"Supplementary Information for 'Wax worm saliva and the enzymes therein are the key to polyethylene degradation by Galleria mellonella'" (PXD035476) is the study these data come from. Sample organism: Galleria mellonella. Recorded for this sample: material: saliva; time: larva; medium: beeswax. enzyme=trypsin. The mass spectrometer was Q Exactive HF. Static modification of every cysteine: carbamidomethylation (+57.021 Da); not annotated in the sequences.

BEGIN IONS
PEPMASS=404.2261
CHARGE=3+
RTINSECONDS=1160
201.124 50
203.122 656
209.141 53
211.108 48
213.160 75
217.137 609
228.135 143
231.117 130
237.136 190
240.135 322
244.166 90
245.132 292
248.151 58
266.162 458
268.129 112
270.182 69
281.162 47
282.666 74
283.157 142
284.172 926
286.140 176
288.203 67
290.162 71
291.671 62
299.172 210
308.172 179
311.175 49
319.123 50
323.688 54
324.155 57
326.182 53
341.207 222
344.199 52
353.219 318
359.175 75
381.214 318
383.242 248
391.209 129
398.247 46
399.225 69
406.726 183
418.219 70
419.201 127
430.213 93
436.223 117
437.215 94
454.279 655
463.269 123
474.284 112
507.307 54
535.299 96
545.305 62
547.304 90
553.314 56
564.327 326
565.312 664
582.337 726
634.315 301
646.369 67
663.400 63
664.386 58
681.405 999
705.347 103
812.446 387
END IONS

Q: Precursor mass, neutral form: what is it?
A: Using (m/z − 1.00728) × 3, the mass is 1209.656 Da.

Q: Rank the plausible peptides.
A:
1. EGVLMVQAVHK - 99%

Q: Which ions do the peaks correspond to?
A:
mz,ion
681.405,y6
284.172,y2
582.337,y5
565.312,y5-NH3
203.122,internal MV-CO
454.279,y4
217.137,internal LM-CO
266.162,y2-H2O
812.446,y7
381.214,b4-H2O
245.132,internal LM
383.242,y3
341.207,y6++
299.172,internal VQA
237.136,internal VH
406.726,y7++
308.172,internal AVH
286.140,b3
228.135,internal VQ
283.157,y5-NH3++
231.117,internal MV
463.269,y8++
268.129,b3-H2O
430.213,internal MVQA
213.160,internal VL
359.175,internal MVQ
399.225,b4
270.182,internal GVL
291.671,y5++
209.141,internal VH-CO
344.199,internal VLM

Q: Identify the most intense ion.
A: The ion y6 accounts for m/z 681.405: the last 6 residues (VQAVHK), charge 1+.